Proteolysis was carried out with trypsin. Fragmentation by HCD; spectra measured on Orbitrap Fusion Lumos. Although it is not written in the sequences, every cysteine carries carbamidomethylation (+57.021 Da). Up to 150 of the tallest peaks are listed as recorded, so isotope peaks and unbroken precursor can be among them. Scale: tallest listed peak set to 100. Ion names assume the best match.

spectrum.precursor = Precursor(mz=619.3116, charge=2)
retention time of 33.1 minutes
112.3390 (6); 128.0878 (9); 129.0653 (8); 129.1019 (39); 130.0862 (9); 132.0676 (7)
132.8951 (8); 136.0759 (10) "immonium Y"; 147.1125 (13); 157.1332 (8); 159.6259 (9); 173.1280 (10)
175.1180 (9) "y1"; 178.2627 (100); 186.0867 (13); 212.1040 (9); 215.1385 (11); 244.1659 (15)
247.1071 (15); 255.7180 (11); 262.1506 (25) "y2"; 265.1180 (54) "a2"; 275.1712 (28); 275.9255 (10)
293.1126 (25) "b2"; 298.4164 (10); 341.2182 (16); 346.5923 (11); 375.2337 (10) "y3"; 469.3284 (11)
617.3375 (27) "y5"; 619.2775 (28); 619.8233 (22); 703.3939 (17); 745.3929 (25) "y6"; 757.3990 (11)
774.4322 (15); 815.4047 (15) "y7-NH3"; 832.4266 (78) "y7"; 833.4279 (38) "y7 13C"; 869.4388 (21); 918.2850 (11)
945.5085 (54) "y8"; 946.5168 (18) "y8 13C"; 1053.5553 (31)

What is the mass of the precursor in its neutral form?
1236.609 Da, from (m/z − 1.00728) × 2.

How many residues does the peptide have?
10 residues in total.

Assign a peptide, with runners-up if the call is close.
- EYLSQNQLSR, 0.99

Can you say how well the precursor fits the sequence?
We calculate m/z 619.3122, so the error is -1.0 ppm.

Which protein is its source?
Ribosomal protein S6 kinase (RPS6KA2, A0A2I3LMZ3, Papio anubis), residues 684 to 693.

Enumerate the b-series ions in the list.
b2.

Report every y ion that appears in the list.
y1, y2, y3, y5, y6, y7 and y8.